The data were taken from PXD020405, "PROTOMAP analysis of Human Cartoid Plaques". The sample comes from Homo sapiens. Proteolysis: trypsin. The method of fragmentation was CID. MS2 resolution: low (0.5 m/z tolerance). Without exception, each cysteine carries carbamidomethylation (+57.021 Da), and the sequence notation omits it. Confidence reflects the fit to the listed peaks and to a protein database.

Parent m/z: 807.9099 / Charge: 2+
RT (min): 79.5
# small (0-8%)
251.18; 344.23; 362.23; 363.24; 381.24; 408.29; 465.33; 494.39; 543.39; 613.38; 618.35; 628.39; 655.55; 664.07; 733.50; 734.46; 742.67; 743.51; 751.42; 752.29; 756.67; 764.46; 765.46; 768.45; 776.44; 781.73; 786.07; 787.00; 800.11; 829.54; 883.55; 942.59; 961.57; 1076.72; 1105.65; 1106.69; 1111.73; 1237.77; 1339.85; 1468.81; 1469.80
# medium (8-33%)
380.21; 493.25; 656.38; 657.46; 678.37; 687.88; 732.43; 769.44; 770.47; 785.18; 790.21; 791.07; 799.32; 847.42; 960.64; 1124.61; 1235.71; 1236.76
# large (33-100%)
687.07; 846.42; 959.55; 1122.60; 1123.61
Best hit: LEHLYLNNNS(fo)IEK [85%] or other [15%]
Modifications: formylation on S10 | Elemental formula: C71H111N19O24 | Theoretical neutral mass: 1613.8049 Da | Explained intensity: 71% | Bond coverage: 10 of 12 | Protein match: Prolargin (PRELP, P51888)
Marked peaks:
  362.23 b3-H2O
  380.21 b3
  381.24 b3 isotope
  465.33 a4
  493.25 b4
  494.39 b4 isotope
  618.35 y5
  628.39 a5
  656.38 b5
  657.46 b5 isotope
  687.07 y11++
  732.43 y6
  733.50 y6 isotope
  769.44 b6
  770.47 b6 isotope
  846.42 y7
  847.42 y7 isotope
  883.55 b7
  959.55 y8
  960.64 y8 isotope
  1105.65 y9-NH3
  1106.69 y9-NH3 isotope
  1111.73 b9
  1122.60 y9
  1123.61 y9 isotope
  1235.71 y10
  1236.76 y10 isotope
  1339.85 b11
  1468.81 b12
  1469.80 b12 isotope